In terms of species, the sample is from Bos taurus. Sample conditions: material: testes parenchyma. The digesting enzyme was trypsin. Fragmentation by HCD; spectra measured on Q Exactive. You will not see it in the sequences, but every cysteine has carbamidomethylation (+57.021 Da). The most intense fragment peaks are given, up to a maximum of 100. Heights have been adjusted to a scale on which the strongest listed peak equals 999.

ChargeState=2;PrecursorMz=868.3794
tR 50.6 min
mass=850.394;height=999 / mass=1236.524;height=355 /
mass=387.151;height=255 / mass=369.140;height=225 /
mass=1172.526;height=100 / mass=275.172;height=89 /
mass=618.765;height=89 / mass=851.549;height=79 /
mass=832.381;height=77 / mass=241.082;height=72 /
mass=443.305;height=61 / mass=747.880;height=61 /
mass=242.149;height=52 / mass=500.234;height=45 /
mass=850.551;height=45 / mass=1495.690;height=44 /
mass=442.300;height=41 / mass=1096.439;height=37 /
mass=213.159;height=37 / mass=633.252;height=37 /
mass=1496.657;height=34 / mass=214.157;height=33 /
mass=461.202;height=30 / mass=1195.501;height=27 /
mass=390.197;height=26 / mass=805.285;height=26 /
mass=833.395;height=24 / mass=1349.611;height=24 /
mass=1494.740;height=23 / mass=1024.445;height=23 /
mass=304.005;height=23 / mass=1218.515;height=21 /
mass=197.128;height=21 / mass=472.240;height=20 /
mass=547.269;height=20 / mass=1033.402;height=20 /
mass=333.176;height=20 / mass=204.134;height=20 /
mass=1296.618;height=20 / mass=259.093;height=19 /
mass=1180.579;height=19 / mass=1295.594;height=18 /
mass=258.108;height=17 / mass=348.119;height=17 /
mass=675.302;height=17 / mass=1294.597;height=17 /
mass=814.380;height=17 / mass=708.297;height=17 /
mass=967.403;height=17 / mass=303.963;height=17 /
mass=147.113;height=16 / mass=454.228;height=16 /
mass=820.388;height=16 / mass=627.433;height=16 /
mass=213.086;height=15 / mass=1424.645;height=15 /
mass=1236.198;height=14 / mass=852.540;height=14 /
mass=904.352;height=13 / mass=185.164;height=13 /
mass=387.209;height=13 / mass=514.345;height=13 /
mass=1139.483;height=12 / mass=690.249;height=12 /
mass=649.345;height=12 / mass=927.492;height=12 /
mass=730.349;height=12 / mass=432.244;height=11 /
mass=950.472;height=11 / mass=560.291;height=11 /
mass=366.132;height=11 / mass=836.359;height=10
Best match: EEQIPDGM[Oxidation]CIDVEGK (confidence 0.99)
Precursor mass error: +0.1 ppm
Protein match: Regucalcin (RGN, Q9TTJ5)
Species: Bos taurus
Observed mass: 1734.744 Da
Stretches of unproven order: G7-M8, C9-I10
Fragment ions: y11 (1236.524), b3 (387.151), b3-H2O (369.140), y11-CH4SO (1172.526), y11^2 (618.765), b2-H2O (241.082), b4 (500.234), y12 (1349.611), y9 (1024.445), y11-H2O (1218.515), a4 (472.240), y5 (547.269), y3 (333.176), y2 (204.134), b2 (259.093), y12^2 (675.302), y1 (147.113), int. QIPD (454.228), y7 (820.388), y10 (1139.483), y4 (432.244)